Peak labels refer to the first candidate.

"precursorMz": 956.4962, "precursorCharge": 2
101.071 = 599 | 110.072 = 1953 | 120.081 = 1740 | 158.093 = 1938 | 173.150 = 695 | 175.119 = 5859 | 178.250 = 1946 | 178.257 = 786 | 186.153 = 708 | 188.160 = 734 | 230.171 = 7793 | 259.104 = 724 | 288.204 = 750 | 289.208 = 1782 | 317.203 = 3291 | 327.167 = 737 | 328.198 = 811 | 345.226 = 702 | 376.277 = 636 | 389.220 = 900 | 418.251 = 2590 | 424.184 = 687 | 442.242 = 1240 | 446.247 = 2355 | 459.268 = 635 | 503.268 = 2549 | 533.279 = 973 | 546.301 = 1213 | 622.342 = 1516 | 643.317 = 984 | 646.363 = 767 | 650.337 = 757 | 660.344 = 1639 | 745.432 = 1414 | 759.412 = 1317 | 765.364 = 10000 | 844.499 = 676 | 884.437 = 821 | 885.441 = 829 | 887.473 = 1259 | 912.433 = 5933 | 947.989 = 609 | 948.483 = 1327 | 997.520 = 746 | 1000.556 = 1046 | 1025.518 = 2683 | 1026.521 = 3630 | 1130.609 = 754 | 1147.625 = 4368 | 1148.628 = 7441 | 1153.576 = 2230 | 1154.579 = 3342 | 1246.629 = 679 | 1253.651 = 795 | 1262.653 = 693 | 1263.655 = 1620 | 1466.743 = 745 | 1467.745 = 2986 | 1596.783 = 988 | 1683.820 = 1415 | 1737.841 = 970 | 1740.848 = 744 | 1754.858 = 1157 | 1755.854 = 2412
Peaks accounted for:
175.119 → y(1) +R
288.204 → y(2) +L
345.226 → y(3) +G
459.268 → y(4) +N
546.301 → y(5) +S
660.344 → y(6) +N
759.412 → y(7) +V
887.473 → y(8) +Q
1000.556 → y(9) +I
1147.625 → y(10) +F
1262.653 → y(11) +D
1466.743 → y(13) +GF
317.203 → b(1) +(tmt)-S
446.247 → b(2) +E
503.268 → b(3) +G
650.337 → b(4) +F
765.364 → b(5) +D
912.433 → b(6) +F
1025.518 → b(7) +I
1153.576 → b(8) +Q
158.093 → y(1)-17
328.198 → y(3)-17
442.242 → y(4)-17
643.317 → y(6)-17
1130.609 → y(10)-17
289.208 → a(1)
418.251 → a(2)
622.342 → a(4)
884.437 → a(6)
997.520 → a(7)
947.989 → prec-17(2+)
259.104 → int SNG
389.220 → int FIQ
101.071 → Imm-Q
120.081 → Imm-F
230.171 → intact tag
885.441 → a(6) M+1
948.483 → prec-17(2+) M+1
Proposed peptides:
  (tmt)-SEGFDFIQVNSNGLR (very high, 99%)
Modifications: a TMT 6/10/11-plex tag on the N-terminus; Error: +4.7 ppm; Intensity explained: 66%; Backbone bonds with an ion: 14 of 14; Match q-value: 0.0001; Protein: Radical SAM domain protein (Dhaf_3141, B8G0A3); Protein's organism: Desulfitobacterium hafniense

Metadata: The sample was sourced from Desulfitobacterium hafniense DCB-2. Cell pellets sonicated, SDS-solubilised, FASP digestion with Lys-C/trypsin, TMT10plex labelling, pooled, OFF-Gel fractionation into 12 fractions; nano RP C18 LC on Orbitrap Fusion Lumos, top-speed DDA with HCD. The sample: strain: DCB-2; material: cells; extract: OFF-Gel peptide fraction; fraction: 01. Proteins were subjected to digestion with trypsin. Recorded with HCD fragmentation (instrument: Orbitrap Fusion Lumos).